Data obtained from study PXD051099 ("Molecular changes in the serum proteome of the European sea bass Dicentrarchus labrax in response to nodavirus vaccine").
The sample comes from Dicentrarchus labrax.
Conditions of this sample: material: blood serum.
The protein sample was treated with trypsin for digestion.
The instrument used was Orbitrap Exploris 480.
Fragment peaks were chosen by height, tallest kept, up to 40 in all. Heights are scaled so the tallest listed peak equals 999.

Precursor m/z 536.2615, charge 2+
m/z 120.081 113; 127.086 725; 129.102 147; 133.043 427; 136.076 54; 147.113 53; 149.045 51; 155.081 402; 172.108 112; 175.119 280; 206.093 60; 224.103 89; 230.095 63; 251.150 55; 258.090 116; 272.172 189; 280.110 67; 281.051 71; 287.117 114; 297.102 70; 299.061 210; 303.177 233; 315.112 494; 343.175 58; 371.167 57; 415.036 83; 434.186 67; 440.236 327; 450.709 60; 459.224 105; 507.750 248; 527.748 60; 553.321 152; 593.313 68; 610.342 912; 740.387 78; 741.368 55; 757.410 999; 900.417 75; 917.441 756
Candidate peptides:
  GPC(+57.02)FGLHQR (confidence 0.99)
Error: +0.4 ppm
Matched intensity: 83%
Bonds covered: 8 of 8
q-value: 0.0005
Protein match: Protein AMBP (LOC127370529, A0A8P4GKL5)
Location: 244-252
Observed mass: 1070.508 Da
Ion assignments: imm F = 120.081, a2 = 127.086, imm C(cam) = 133.043, b2 = 155.081, y1 = 175.119, int. PC(+57.02)-CO = 230.095, int. LH = 251.150, int. PC(+57.02) = 258.090, a3 = 287.117, b3-H2O = 297.102, y2 = 303.177, b3 = 315.112, y3 = 440.236, y7-NH3^2 = 450.709, y7^2 = 459.224, y8^2 = 507.750, p-NH3^2 = 527.748, y4 = 553.321, y5-NH3 = 593.313, y5 = 610.342, y6-NH3 = 740.387, y6 = 757.410, y7-NH3 = 900.417, y7 = 917.441